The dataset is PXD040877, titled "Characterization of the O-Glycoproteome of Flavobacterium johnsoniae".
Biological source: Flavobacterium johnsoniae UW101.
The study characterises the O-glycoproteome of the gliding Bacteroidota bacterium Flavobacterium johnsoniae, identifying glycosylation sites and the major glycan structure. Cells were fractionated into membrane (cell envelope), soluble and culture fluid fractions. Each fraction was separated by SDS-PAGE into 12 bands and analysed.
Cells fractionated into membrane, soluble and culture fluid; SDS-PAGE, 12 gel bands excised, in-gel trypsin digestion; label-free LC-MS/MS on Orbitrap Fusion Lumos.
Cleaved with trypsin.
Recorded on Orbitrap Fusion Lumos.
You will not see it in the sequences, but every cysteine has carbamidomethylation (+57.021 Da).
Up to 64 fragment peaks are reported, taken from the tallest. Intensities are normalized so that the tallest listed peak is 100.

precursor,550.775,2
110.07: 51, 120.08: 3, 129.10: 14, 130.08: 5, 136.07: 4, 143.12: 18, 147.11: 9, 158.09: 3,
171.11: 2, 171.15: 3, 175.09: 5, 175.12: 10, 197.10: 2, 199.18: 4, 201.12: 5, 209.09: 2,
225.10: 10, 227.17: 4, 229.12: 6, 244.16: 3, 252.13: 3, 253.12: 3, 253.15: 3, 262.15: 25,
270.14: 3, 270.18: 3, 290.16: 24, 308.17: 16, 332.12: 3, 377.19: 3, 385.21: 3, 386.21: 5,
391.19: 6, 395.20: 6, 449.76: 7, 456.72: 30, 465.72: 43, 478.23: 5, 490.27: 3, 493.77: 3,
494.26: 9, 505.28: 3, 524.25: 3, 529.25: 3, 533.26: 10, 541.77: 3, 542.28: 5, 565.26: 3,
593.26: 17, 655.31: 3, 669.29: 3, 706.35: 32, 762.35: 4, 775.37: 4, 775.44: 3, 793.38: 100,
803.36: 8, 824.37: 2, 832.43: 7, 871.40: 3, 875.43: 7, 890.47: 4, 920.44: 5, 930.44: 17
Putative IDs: {"GIHSLW(+15.99)ESR": "90%"}
PTMs: oxidation on W6
Elemental formula: C48H73N15O15
Calculated monoisotopic mass: 1099.5411 Da
Matched intensity: 70%
Bond coverage: 7 of 8
Protein match: S1/P1 Nuclease (Fjoh_2882, A5FFX0)
Location: 170-178
Observed mass: 1099.535 Da
Order not fixed by the main ion series: G1-I2
Annotated peaks: 110.07 Imm-H | 143.12 a2 | 158.09 y1-NH3 | 171.11 b2 | 175.12 y1 | 197.10 internal-HS-CO | 201.12 internal-SL | 225.10 internal-HS | 262.15 y2 | 290.16 b3-H2O | 308.17 b3 | 332.12 internal-W(+15.99)E | 377.19 b4-H2O | 391.19 y3 | 395.20 b4 | 456.72 y7-H2O²⁺ | 465.72 y7²⁺ | 490.27 b5-H2O | 541.77 precursor-H2O²⁺ | 593.26 y4 | 706.35 y5 | 775.37 y6-H2O | 793.38 y6 | 930.44 y7